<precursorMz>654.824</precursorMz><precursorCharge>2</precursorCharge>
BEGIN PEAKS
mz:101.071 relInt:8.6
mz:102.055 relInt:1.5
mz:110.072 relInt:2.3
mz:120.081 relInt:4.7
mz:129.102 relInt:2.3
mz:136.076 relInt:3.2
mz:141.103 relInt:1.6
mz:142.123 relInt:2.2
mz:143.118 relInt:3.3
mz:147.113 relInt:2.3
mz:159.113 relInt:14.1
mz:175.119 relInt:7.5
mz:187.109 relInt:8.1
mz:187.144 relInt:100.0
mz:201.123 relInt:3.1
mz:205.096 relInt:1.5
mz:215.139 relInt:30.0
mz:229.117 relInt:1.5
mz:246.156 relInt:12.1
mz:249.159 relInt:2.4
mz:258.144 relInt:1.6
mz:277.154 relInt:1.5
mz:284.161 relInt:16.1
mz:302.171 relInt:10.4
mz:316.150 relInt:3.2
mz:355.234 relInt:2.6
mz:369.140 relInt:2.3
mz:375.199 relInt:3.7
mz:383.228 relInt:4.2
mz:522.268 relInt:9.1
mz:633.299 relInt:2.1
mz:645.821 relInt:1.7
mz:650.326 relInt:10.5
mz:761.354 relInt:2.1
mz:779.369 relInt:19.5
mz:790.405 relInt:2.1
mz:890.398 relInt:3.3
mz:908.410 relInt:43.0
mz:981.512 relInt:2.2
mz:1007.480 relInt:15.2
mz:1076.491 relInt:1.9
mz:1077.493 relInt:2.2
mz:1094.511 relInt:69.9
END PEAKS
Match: TLSVEEQFEAR
Conf.: 0.99
Mods: none | Chemical formula: C56H89N15O21 | Calculated monoisotopic mass: 1307.6357 Da | Protein: Small ribosomal subunit protein uS14 (rpsN, A0A3G8M9L0) | Location: 35-45 | Residues the ladder does not order: T1-L2
Ions assigned:
mz,ion
175.119,y1 +R
246.156,y2 +A
375.199,y3 +E
522.268,y4 +F
650.326,y5 +Q
779.369,y6 +E
908.410,y7 +E
1007.480,y8 +V
1094.511,y9 +S
215.139,b2 +TL
302.171,b3 +S
633.299,y5-NH3
761.354,y6-H2O
890.398,y7-H2O
1077.493,y9-NH3
284.161,b3-H2O
383.228,b4-H2O
187.144,a2
645.821,precursor-H2O++
159.113,int. SV-CO
187.109,int. SV
201.123,int. LS
229.117,int. VE
316.150,int. SVE
101.071,immonium Q
102.055,immonium E
120.081,immonium F

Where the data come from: The sample originates from Methylocystis hydrogenophila. The sample: strain: SC2; material: cells. Enzyme used for proteolysis: trypsin. MS instrument: Q Exactive.